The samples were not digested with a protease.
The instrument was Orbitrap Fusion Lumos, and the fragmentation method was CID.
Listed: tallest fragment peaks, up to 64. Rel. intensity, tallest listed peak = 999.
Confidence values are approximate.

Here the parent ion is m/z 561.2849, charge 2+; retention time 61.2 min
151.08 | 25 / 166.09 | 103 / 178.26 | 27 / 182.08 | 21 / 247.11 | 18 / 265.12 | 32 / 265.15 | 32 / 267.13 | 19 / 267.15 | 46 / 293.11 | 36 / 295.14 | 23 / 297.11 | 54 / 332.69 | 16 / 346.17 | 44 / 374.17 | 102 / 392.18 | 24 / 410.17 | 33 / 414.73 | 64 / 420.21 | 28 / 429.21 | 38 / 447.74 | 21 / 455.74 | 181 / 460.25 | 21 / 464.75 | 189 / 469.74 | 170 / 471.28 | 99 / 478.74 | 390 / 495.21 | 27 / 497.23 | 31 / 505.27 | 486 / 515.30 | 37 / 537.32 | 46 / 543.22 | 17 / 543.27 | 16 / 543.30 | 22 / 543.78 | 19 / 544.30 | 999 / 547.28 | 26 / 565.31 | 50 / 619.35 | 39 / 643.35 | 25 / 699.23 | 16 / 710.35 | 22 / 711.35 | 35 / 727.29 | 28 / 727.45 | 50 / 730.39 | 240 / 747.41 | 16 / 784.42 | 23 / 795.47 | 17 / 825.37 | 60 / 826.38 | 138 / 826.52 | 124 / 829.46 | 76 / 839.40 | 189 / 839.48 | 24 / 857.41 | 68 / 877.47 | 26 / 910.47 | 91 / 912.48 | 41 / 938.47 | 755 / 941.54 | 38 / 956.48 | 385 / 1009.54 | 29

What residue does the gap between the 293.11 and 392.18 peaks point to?
gap=99.07; residue=valine (V); residue mass=99.07

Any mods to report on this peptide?
No.

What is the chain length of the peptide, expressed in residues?
Length: 9 residues.

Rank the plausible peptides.
EYVSQHLVF (prob. 99%)

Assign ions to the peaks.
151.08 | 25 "?" / 166.09 | 103 "y1" / 178.26 | 27 "?" / 182.08 | 21 "?" / 247.11 | 18 "?" / 265.12 | 32 "a2" / 265.15 | 32 "y2" / 267.13 | 19 "?" / 267.15 | 46 "?" / 293.11 | 36 "b2" / 295.14 | 23 "?" / 297.11 | 54 "?" / 332.69 | 16 "?" / 346.17 | 44 "?" / 374.17 | 102 "b3-H2O" / 392.18 | 24 "b3" / 410.17 | 33 "?" / 414.73 | 64 "?" / 420.21 | 28 "b7-H2O²⁺" / 429.21 | 38 "b7²⁺" / 447.74 | 21 "?" / 455.74 | 181 "?" / 460.25 | 21 "?" / 464.75 | 189 "?" / 469.74 | 170 "b8-H2O²⁺" / 471.28 | 99 "?" / 478.74 | 390 "b8²⁺" / 495.21 | 27 "?" / 497.23 | 31 "?" / 505.27 | 486 "?" / 515.30 | 37 "y4" / 537.32 | 46 "?" / 543.22 | 17 "?" / 543.27 | 16 "?" / 543.30 | 22 "?" / 543.78 | 19 "?" / 544.30 | 999 "?" / 547.28 | 26 "?" / 565.31 | 50 "?" / 619.35 | 39 "?" / 643.35 | 25 "y5" / 699.23 | 16 "?" / 710.35 | 22 "?" / 711.35 | 35 "?" / 727.29 | 28 "?" / 727.45 | 50 "?" / 730.39 | 240 "y6" / 747.41 | 16 "?" / 784.42 | 23 "?" / 795.47 | 17 "?" / 825.37 | 60 "?" / 826.38 | 138 "?" / 826.52 | 124 "?" / 829.46 | 76 "y7" / 839.40 | 189 "b7-H2O" / 839.48 | 24 "?" / 857.41 | 68 "b7" / 877.47 | 26 "?" / 910.47 | 91 "?" / 912.48 | 41 "?" / 938.47 | 755 "b8-H2O" / 941.54 | 38 "?" / 956.48 | 385 "b8" / 1009.54 | 29 "?"
Probable co-eluting peptide: IPQKFIVDY, 2+, precursor 561.81. Ions: y1 182.08, y2 297.11, b6 727.45, y6 784.42, b7 826.52, y7 912.48, b8 941.54